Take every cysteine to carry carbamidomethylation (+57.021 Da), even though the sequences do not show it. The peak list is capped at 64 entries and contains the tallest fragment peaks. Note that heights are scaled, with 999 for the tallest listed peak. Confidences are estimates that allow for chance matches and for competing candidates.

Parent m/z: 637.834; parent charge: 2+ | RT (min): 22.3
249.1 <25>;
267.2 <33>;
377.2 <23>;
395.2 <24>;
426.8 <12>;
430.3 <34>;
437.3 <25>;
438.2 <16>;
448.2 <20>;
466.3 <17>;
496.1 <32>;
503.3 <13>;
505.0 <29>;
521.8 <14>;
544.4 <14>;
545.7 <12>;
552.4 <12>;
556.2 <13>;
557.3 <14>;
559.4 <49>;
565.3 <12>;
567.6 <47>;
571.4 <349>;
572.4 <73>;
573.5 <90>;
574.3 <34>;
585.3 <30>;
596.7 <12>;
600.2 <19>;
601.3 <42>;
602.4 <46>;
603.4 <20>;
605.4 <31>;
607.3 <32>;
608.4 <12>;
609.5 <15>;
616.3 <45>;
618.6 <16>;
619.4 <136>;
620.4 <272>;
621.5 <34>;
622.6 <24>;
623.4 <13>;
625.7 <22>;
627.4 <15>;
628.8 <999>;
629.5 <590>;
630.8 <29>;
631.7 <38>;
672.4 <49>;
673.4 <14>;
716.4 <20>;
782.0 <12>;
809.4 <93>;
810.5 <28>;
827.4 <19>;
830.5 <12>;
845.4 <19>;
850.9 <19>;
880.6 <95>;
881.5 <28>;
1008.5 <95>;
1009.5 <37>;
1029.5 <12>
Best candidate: EHQAHLEALAR
Match probability: 99%
Molecular formula: C54H87N19O17 | Monoisotopic mass: 1273.6527 Da | Cleavages seen: 7 of 10 | From protein: Coiled-coil domain-containing protein 177 (Ccdc177, Q3UHB8) | Position in protein: 579-589 | Species: Mus musculus | Neutral mass: 1273.653 Da | Residues the ladder does not order: A8-R11
Marked peaks:
249.1 <25> b2-H2O+;
267.2 <33> b2+;
377.2 <23> b3-H2O+;
395.2 <24> b3+;
426.8 <12> ?;
430.3 <34> y4+;
437.3 <25> ?;
438.2 <16> ?;
448.2 <20> ?;
466.3 <17> ?;
496.1 <32> ?;
503.3 <13> ?;
505.0 <29> y9++;
521.8 <14> ?;
544.4 <14> ?;
545.7 <12> ?;
552.4 <12> ?;
556.2 <13> ?;
557.3 <14> ?;
559.4 <49> y5+;
565.3 <12> ?;
567.6 <47> ?;
571.4 <349> ?;
572.4 <73> ?;
573.5 <90> y10++;
574.3 <34> ?;
585.3 <30> b5-H2O+;
596.7 <12> ?;
600.2 <19> ?;
601.3 <42> ?;
602.4 <46> ?;
603.4 <20> ?;
605.4 <31> ?;
607.3 <32> ?;
608.4 <12> ?;
609.5 <15> ?;
616.3 <45> ?;
618.6 <16> ?;
619.4 <136> ?;
620.4 <272> ?;
621.5 <34> ?;
622.6 <24> ?;
623.4 <13> ?;
625.7 <22> ?;
627.4 <15> ?;
628.8 <999> precursor-H2O++;
629.5 <590> ?;
630.8 <29> ?;
631.7 <38> ?;
672.4 <49> y6+;
673.4 <14> y6+ 13C;
716.4 <20> ?;
782.0 <12> ?;
809.4 <93> y7+;
810.5 <28> y7+ 13C;
827.4 <19> ?;
830.5 <12> ?;
845.4 <19> ?;
850.9 <19> ?;
880.6 <95> y8+;
881.5 <28> y8+ 13C;
1008.5 <95> y9+;
1009.5 <37> y9+ 13C;
1029.5 <12> ?

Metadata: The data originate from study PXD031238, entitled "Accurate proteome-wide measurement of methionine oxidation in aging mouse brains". This sample is of Mus musculus origin. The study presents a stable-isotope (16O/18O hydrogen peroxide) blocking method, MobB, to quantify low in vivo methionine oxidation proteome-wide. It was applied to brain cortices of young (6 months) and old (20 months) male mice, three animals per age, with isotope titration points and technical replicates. Recorded for this sample: strain: C57BL/6; material: brain cortex. Cleavage enzyme: trypsin. Note that the data were acquired on Orbitrap Fusion Lumos with CID fragmentation. The fragment scans are low resolution (about ±0.5 m/z).